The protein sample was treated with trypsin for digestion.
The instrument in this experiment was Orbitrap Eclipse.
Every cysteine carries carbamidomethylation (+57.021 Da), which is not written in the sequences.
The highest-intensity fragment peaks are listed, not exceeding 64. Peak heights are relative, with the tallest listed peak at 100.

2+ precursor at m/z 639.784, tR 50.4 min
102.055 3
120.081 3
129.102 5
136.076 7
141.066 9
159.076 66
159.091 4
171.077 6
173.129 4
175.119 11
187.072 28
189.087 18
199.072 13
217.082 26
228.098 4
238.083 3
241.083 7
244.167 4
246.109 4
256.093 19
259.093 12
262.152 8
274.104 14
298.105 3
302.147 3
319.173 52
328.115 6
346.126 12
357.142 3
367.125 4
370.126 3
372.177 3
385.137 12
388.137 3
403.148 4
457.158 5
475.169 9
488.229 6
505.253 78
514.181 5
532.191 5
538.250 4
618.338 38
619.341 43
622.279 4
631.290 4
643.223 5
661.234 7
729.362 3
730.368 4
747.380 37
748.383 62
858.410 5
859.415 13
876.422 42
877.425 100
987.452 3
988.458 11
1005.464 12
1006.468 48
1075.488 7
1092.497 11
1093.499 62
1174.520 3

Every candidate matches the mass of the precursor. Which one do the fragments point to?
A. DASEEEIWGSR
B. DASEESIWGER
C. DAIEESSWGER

Which one? A, DASEEEIWGSR. The matched b and y ions number 14 for A, 9 for B and 3 for C.

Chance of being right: 0.99
What each peak is: y4 505.253, a2 159.076, y3 319.173, y7 876.422, y5 618.338, y6 747.380, b2 187.072, int(SE) 217.082, b3-H2O 256.093, int(SE-CO) 189.087, b3 274.104, int(SE-H2O) 199.072, b4-H2O 385.137, int(SEE) 346.126, y8 1005.464, int(EE) 259.093, y1 175.119, y9 1092.497, int(SEEE) 475.169, y2 262.152, int(EE-H2O) 241.083, b6 661.234, y4-NH3 488.229, int(SEE-H2O) 328.115, y7-H2O 858.410, b5-H2O 514.181, b5 532.191, b6-H2O 643.223, W immonium 159.091, b4 403.148, a3 246.109, E immonium 102.055, int(EEE) 388.137, y3-NH3 302.147, int(EEE-H2O) 370.126, int(EEI) 372.177, y8-H2O 987.452